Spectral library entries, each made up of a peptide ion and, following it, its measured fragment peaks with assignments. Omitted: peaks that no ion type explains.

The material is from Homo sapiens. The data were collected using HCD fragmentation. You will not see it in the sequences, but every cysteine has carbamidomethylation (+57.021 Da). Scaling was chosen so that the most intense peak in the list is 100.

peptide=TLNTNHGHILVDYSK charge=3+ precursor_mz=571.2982
147.113 <20%> = y1
187.144 <100%> = a2
215.139 <15%> = b2
234.144 <8%> = y2
397.209 <16%> = y3
512.235 <14%> = y4
584.810 <8%> = y10^2+
611.305 <15%> = y5
641.830 <13%> = y11^2+
692.352 <14%> = y12^2+
692.855 <15%> = y12^2+ M+1
740.866 <23%> = y13-NH3^2+
749.375 <54%> = y13^2+
837.475 <8%> = y7
1031.557 <16%> = y9
Estimated probability: 0.99

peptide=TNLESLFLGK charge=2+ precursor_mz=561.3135
120.081 <4%> = imm F
129.102 <6%> = y1-H2O
147.112 <6%> = y1
188.101 <4%> = a2
198.087 <4%> = b2-H2O
199.071 <16%> = b2-NH3
204.134 <38%> = y2
215.138 <4%> = int. LE-CO
216.097 <100%> = b2
243.133 <7%> = int. LE
311.171 <4%> = b3-H2O
312.153 <7%> = b3-NH3
317.218 <37%> = y3
329.181 <22%> = b3
348.189 <16%> = int. SLF
441.194 <4%> = b4-NH3
464.287 <31%> = y4
577.369 <10%> = y5
664.399 <86%> = y6
793.443 <77%> = y7
906.530 <58%> = y8
Estimated probability: 0.99

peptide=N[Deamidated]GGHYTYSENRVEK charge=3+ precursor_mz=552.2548
129.102 <55%> = y1-H2O
130.086 <56%> = y1-NH3
136.076 <100%> = imm Y
147.113 <59%> = y1
173.056 <19%> = b2
195.087 <20%> = int. GH
237.123 <29%> = int. YT-CO
252.108 <17%> = int. GGH
265.118 <16%> = int. YT
276.155 <17%> = y2
323.188 <46%> = y5^2+
339.141 <35%> = a4
367.135 <55%> = b4
431.225 <17%> = y7^2+
475.898 <48%> = y11^3+
494.904 <26%> = y12^3+
495.238 <33%> = y12^3+ M+1
512.758 <32%> = y8^2+
513.911 <77%> = y13^3+
530.198 <38%> = b5
546.249 <49%> = parent-H2O^3+
546.580 <93%> = parent-NH3^3+
563.284 <38%> = y9^2+
613.235 <32%> = b6-H2O
631.249 <57%> = b6
640.772 <36%> = b11^2+
644.811 <80%> = y10^2+
690.300 <22%> = b12^2+
713.340 <24%> = y11^2+
733.344 <21%> = y12-NH3^2+
746.318 <22%> = b13-NH3^2+
754.821 <58%> = b13^2+
770.364 <31%> = y13^2+
774.416 <36%> = y6
776.294 <14%> = b7-H2O
794.309 <16%> = b7
861.444 <75%> = y7
1024.502 <30%> = y8
Estimated probability: 0.99